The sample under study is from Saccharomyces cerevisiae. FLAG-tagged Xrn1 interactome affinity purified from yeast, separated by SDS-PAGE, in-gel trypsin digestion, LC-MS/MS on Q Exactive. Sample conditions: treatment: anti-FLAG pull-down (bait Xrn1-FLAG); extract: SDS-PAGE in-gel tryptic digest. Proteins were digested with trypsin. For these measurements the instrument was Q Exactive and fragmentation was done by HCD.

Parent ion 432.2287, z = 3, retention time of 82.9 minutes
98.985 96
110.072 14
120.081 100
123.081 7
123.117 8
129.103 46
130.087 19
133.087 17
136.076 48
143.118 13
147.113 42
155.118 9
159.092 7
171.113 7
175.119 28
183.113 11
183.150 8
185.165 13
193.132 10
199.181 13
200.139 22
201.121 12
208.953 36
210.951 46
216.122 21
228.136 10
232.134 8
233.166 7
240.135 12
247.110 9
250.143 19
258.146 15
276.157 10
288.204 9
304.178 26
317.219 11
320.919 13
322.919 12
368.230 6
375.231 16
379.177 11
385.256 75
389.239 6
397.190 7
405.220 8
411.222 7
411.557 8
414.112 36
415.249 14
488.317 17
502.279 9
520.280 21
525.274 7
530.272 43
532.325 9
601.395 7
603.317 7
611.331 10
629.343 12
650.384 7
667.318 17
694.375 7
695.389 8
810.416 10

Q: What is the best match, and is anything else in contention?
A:
- NIEKDYFPLR: very likely, 90%

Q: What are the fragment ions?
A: 120.081 Imm-F; 136.076 Imm-Y; 175.119 y1; 193.132 y3(2+); 200.139 a2; 228.136 b2; 288.204 y2; 368.230 y3-17; 385.256 y3; 525.274 y8-18(2+); 532.325 y4; 695.389 y5; 810.416 y6
Likely interfering peptide: RFPEVM[Oxidation]MLEK, charge 3, m/z 432.55; its peaks: 147.113 y1; 276.157 y2; 304.178 b2; 389.239 y3; 520.280 y4; 530.272 b4; 629.343 b5; 667.318 y5